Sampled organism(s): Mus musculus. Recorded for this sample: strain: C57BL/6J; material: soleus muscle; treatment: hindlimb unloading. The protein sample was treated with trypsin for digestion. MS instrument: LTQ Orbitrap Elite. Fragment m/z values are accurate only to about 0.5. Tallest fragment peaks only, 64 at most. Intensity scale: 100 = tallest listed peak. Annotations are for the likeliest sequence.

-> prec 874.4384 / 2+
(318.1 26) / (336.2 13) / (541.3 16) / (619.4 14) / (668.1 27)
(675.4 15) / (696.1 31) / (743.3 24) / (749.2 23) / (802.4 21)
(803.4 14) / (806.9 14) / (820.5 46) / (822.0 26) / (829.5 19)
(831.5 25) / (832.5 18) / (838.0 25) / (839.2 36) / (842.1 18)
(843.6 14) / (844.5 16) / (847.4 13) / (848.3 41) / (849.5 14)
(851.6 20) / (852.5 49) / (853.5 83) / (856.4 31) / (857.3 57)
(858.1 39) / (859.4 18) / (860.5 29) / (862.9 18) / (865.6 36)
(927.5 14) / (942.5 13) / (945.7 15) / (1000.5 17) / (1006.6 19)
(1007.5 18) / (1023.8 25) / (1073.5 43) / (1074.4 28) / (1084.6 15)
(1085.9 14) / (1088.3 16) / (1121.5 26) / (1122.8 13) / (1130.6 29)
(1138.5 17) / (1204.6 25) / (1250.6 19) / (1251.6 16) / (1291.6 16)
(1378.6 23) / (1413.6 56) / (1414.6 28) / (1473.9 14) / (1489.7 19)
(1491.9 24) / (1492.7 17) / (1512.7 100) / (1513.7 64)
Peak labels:
y6: 668.1
b6: 675.4
y7: 831.5
prec-H2O++: 865.6
y10: 1073.5
y10 isotope: 1074.4
y11: 1204.6
y12: 1291.6
y13: 1378.6
y14: 1491.9
b14-H2O: 1512.7
b14-H2O isotope: 1513.7
Ranking: {"K[Carbamidomethyl]ALSSMGANYSSYLAK": 0.40, "[Carbamidomethyl]-KALSSMGANYSSYLAK": 0.30, "another sequence or form": 0.30}
The fragments leave the site open.
Observed mass: 1746.862 Da